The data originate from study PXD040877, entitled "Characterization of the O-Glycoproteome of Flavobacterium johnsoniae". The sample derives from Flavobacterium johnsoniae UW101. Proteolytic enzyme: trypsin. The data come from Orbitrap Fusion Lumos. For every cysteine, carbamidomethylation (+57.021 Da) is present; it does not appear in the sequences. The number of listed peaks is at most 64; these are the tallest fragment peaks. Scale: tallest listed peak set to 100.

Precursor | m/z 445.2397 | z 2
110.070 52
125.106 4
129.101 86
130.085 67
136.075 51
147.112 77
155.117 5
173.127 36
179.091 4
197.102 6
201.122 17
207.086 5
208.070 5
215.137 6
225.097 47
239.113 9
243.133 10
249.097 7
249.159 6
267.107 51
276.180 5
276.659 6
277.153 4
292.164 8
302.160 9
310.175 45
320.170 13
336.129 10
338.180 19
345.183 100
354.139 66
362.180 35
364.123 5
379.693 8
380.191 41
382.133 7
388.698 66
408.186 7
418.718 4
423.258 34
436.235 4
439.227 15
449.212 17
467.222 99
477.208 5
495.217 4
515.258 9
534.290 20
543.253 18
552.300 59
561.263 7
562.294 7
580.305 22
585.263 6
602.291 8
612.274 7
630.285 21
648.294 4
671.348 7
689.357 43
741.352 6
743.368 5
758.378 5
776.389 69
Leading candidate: LSHELYK
Estimated probability: 99%
Mods: none; Chemical formula: C41H64N10O12; Monoisotopic mass: 888.4705 Da; Error: -6.4 ppm; Explained intensity: 91%; Bond coverage: 6 of 6; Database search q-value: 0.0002; Source protein: Serine O-acetyltransferase (Fjoh_2505, A5FGY4); Location: 124-130; Species: Flavobacterium johnsoniae; Precursor neutral mass: 888.465 Da; Order not fixed by the main ion series: none
Peak annotations: 110.07 is H immonium, 129.10 is y1-H2O, 130.09 is y1-NH3, 136.08 is Y immonium, 147.11 is y1, 173.13 is a2, 197.10 is int(SH-CO), 201.12 is b2, 207.09 is int(SH-H2O), 215.14 is int(EL-CO), 225.10 is int(SH), 239.11 is int(HE-CO), 243.13 is int(EL), 249.10 is int(HE-H2O), 249.16 is int(LY-CO), 267.11 is int(HE), 277.15 is int(LY), 292.16 is y2-H2O, 310.18 is y2, 320.17 is b3-H2O, 336.13 is int(SHE-H2O), 338.18 is b3, 345.18 is y5++, 354.14 is int(SHE), 362.18 is int(HEL-H2O), 379.69 is y6-H2O++, 380.19 is int(HEL), 388.70 is y6++, 423.26 is y3, 436.24 is prec-H2O++, 439.23 is a4, 449.21 is b4-H2O, 467.22 is b4, 534.29 is y4-H2O, 543.25 is int(HELY), 552.30 is y4, 562.29 is b5-H2O, 580.31 is b5, 671.35 is y5-H2O, 689.36 is y5, 743.37 is b6, 758.38 is y6-H2O, 776.39 is y6